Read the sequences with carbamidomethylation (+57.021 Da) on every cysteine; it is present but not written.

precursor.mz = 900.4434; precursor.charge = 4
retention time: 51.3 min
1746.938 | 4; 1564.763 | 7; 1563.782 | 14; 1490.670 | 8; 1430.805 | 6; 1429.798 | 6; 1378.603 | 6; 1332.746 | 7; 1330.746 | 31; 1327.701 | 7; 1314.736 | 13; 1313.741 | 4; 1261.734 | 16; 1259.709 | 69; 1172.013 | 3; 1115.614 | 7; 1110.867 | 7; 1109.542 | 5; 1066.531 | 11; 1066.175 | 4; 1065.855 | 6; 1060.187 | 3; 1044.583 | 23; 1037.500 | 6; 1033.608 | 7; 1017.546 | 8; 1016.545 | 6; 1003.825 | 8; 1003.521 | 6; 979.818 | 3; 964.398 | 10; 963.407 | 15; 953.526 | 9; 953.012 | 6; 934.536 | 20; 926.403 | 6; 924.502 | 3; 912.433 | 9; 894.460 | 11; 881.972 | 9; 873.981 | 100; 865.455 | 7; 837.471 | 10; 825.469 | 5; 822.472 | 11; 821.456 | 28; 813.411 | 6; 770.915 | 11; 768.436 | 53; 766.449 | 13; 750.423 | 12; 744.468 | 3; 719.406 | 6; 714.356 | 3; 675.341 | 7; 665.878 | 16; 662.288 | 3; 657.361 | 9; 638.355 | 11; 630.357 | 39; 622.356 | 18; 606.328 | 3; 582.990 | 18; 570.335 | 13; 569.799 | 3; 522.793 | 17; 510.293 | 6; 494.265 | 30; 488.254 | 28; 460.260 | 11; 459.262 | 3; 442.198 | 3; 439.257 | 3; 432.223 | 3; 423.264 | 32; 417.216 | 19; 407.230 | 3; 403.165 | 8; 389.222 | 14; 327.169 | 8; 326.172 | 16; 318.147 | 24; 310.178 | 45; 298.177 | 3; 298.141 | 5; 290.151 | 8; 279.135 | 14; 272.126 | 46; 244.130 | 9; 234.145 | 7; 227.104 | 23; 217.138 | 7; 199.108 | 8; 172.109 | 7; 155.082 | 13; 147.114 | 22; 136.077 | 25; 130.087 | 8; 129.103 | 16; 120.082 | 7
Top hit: [Acetyl]-GLSKMEGKGDVMSTACGTPGYVAPEVLAQKPYSK (fairly confident, 90%)
Calculated mass: 3597.7517 Da; Mass error: -2.0 ppm; Explained intensity: 54%; Backbone bonds with an ion: 15 of 33; Precursor neutral mass: 3597.744 Da; Order not fixed by the main ion series: G1-C16, P19-Y21, P24-E25
Explained peaks: y1-H2O 129.103 | y1-NH3 130.087 | Imm-Y 136.077 | y1 147.114 | y3++ 199.108 | y2 234.145 | internal GDV 272.126 | internal APE 298.141 | internal VMS 318.147 | internal PEV 326.172 | internal KPY 389.222 | internal GDVM 403.165 | internal PGYV 417.216 | internal PEVL 439.257 | y8-NH3++ 459.262 | internal LSKM 460.260 | internal PGYVA 488.254 | y4 494.265 | internal PEVLA 510.293 | y16+++ 582.990 | y5 622.356 | y11++ 630.357 | internal PEVLAQ 638.355 | y12-NH3++ 657.361 | y12++ 665.878 | y6 750.423 | y7 821.456 | y16-NH3++ 865.455 | y16++ 873.981 | y17++ 924.502 | y8 934.536 | y18++ 953.012 | y9 1033.608 | y11 1259.709 | y12 1330.746 | y13 1429.798 | y13 M+1 1430.805 | y16 1746.938

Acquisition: The sample derives from Homo sapiens. Ions fragmented via HCD.